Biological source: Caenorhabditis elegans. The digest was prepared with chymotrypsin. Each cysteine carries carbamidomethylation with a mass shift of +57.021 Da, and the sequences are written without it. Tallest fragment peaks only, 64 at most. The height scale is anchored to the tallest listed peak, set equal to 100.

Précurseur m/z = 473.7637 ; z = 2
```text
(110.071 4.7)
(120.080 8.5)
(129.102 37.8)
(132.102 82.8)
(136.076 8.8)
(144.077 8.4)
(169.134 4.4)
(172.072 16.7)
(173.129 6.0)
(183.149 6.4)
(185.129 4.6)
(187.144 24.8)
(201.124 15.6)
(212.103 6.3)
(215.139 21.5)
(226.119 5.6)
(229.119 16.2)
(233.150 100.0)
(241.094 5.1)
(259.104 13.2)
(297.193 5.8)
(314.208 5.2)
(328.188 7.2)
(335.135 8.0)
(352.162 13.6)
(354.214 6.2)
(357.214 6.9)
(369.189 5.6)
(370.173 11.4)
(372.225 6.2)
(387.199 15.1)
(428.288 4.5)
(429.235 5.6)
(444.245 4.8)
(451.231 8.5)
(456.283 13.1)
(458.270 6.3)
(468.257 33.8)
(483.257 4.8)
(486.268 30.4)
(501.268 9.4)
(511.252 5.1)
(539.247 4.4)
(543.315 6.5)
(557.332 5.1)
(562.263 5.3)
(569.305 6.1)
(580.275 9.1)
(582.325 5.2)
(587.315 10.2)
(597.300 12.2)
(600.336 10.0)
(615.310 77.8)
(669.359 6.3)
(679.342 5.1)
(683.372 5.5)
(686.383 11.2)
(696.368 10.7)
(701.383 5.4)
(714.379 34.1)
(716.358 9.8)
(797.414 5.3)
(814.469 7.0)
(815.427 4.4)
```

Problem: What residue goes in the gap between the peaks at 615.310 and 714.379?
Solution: The residue mass of valine (V) is 99.068, which matches the gap of 99.069.

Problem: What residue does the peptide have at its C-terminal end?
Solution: Leucine or isoleucine, written L/I.

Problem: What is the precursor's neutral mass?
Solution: Take the m/z, subtract 1.00728, multiply what remains by 2, and you get 945.513 Da.

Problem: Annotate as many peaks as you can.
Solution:
132.102  y1 +L
233.150  y2 +T
172.072  b2 +NG
259.104  b3 +S
387.199  b4 +K
486.268  b5 +V
615.310  b6 +E
714.379  b7 +V
815.427  b8 +T
215.139  y2-H2O
314.208  y3-H2O
814.469  y8-H2O
241.094  b3-H2O
369.189  b4-H2O
370.173  b4-NH3
468.257  b5-H2O
597.300  b6-H2O
696.368  b7-H2O
797.414  b8-H2O
144.077  a2
458.270  a5
587.315  a6
686.383  a7
173.129  internal-VT-CO
201.124  internal-VT
229.119  internal-VE
328.188  internal-VEV
357.214  internal-KVE
372.225  internal-GSKV
429.235  internal-VEVT
444.245  internal-SKVE
456.283  internal-KVEV

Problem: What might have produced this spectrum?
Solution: NGSKVEVTL
ID confidence: firm

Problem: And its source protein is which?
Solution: Probable aconitate hydratase, mitochondrial (aco-2, P34455), residues 740 to 748.

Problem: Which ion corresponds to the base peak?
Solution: That's y2 at m/z 233.150, in other words the last 2 residues (TL), charge 1+.

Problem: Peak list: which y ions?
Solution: y1 and y2.